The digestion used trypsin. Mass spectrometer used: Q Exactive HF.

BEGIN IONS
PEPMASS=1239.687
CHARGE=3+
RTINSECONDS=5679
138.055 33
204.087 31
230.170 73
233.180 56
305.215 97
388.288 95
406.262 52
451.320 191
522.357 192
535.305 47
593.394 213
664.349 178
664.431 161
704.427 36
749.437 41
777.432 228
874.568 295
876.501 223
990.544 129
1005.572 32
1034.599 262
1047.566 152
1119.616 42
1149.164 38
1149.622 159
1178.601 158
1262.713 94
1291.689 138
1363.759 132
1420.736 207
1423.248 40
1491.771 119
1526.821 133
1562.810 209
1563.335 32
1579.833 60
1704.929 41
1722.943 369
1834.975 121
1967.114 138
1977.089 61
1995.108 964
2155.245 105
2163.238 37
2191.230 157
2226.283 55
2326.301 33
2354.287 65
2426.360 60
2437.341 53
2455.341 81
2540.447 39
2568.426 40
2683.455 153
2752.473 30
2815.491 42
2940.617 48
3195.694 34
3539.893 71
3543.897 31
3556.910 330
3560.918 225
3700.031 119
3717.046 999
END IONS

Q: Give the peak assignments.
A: 451.320 y1 +K[TMTpro]; 522.357 y2 +A; 593.394 y3 +A; 664.431 y4 +A; 874.568 y6 +PL; 1034.599 y7 +C[Carbamidomethyl]; 1149.622 y8 +D; 1262.713 y9 +L; 1363.759 y10 +T; 1526.821 y11 +Y; 1722.943 y13 +PV; 2155.245 y14 +K[TMTpro]; 2226.283 y15 +A; 1149.164 y16++ +A; 2426.360 y17 +E; 2940.617 y22; 406.262 b1 +[TMTpro]-T; 535.305 b2 +E; 664.349 b3 +E; 777.432 b4 +I; 876.501 b5 +V; 990.544 b6 +N; 1047.566 b7 +G; 1178.601 b8 +M; 1291.689 b9 +I; 1420.736 b10 +E; 1491.771 b11 +A; 1562.810 b12 +A; 1995.108 b13 +K[TMTpro]; 2191.230 b15 +PV; 2354.287 b16 +Y; 2455.341 b17 +T; 2568.426 b18 +L; 2683.455 b19 +D; 3195.694 b24; 1704.929 y13-H2O; 1977.089 b13-H2O; 2437.341 b17-H2O; 749.437 a4; 1967.114 a13; 2163.238 a15; 2326.301 a16; 3717.046 precursor; 704.427 internal EAAK[TMTpro]; 305.215 intact tag

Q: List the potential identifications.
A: [TMTpro]-TEEIVNGMIEAAK[TMTpro]PVYTLDC[Carbamidomethyl]PLAAAK[TMTpro] (confident)

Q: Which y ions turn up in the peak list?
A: y1, y2, y3, y4, y6, y7, y8, y9, y10, y11, y13, y14, y15, y16, y17 and y22.

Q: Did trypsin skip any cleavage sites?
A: No missed sites.

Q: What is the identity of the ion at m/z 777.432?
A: m/z 777.432 is identified as b4, representing the first 4 residues (TEEI), charge 1+.